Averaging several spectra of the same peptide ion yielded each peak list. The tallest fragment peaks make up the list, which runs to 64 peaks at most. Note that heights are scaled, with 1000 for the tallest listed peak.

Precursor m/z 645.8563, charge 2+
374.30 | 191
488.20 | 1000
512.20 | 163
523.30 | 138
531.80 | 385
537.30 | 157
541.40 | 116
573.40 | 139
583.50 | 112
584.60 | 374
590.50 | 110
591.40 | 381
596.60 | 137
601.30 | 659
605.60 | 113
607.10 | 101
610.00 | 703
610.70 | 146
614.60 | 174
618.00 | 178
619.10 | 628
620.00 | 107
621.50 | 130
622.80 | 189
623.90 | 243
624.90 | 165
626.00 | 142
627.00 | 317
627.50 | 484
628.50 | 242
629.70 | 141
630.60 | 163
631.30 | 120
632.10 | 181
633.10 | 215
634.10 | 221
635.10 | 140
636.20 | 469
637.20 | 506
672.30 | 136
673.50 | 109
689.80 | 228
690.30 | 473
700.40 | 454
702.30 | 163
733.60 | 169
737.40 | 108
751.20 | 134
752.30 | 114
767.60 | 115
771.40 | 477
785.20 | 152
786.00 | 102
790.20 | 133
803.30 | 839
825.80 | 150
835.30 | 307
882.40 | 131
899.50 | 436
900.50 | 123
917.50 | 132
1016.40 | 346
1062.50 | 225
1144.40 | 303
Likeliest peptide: DLYQAVLNVQK
How sure: 0.99
Molecular formula: C58H95N15O18 | Backbone bonds with an ion: 9 of 10 | Protein: Intermediate cleaving peptidase 55 (icp55, Q10439) | Protein's organism: Schizosaccharomyces pombe | Order taken from the database: D1-L2
Fragment ions: 374.30 (y3); 488.20 (y4); 531.80 (y9^2+); 601.30 (y5); 672.30 (b6-H2O); 690.30 (b6); 700.40 (y6); 771.40 (y7); 803.30 (b7); 882.40 (y8-NH3); 899.50 (y8); 900.50 (y8 isotope); 917.50 (b8); 1016.40 (b9); 1062.50 (y9); 1144.40 (b10)

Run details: Taxon: Schizosaccharomyces pombe. Ions fragmented via CID. Low-resolution MS/MS; allow 0.5 m/z on fragment masses.